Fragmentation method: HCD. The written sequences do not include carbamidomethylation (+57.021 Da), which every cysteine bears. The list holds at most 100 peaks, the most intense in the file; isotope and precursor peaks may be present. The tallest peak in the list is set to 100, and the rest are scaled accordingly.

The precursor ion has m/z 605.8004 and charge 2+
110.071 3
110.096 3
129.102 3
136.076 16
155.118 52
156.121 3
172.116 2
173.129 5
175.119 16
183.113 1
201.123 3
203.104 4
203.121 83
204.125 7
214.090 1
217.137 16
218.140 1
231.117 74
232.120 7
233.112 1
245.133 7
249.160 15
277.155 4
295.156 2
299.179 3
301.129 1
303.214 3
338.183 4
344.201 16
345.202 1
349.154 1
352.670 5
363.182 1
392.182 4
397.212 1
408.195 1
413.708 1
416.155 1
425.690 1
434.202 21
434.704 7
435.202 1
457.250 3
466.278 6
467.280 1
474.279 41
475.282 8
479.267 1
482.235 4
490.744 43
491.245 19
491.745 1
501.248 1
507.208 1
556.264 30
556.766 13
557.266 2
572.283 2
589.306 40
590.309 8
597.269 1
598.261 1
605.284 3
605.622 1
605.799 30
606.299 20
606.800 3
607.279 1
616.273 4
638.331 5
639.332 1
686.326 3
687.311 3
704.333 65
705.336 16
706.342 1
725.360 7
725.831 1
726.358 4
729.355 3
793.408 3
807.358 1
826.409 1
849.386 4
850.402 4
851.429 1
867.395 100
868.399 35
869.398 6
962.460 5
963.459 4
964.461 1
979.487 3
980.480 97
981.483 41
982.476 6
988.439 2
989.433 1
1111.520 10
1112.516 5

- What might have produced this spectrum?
  1. VMLYDDGNKR (confident)

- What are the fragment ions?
  immonium Y (136.076), y(1) (175.119), a(2) (203.121), a(2) isotope (204.125), ML-CO internal (217.137), ML-CO internal isotope (218.140), b(2) (231.117), b(2) isotope (232.120), ML internal (245.133), LY-CO internal (249.160), LY internal (277.155), y(5) 2+ (295.156), y(2) (303.214), b(3) (344.201), b(3) isotope (345.202), y(6) 2+ (352.670), LYD internal (392.182), MLY internal (408.195), y(7)-NH3 2+ (425.690), y(7) 2+ (434.202), y(7) 2+ isotope (434.704), y(7) 2+ 2nd isotope (435.202), y(4)-NH3 (457.250), y(4) (474.279), y(4) isotope (475.282), y(8)-NH3 2+ (482.235), y(8) 2+ (490.744), y(8) 2+ isotope (491.245), y(8) 2+ 2nd isotope (491.745), LYDD internal (507.208), y(9) 2+ (556.264), y(9) 2+ isotope (556.766), y(9) 2+ 2nd isotope (557.266), y(5)-NH3 (572.283), y(5) (589.306), y(5) isotope (590.309), p 2+ (605.799), p 2+ isotope (606.299), p 2+ 2nd isotope (606.800), y(6)-H2O (686.326), y(6)-NH3 (687.311), y(6) (704.333), y(6) isotope (705.336), y(6) 2nd isotope (706.342), y(7)-H2O (849.386), y(7) (867.395), y(7) isotope (868.399), y(7) 2nd isotope (869.398), y(8) (980.480), y(8) isotope (981.483), y(9) (1111.520), y(9) isotope (1112.516)

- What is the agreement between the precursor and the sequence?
  That is an error of +4.2 ppm, since the calculated m/z is 605.7979.

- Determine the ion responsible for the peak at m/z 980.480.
  The signal at m/z 980.480 corresponds to y(8), namely the last 8 residues (LYDDGNKR), charge 1+.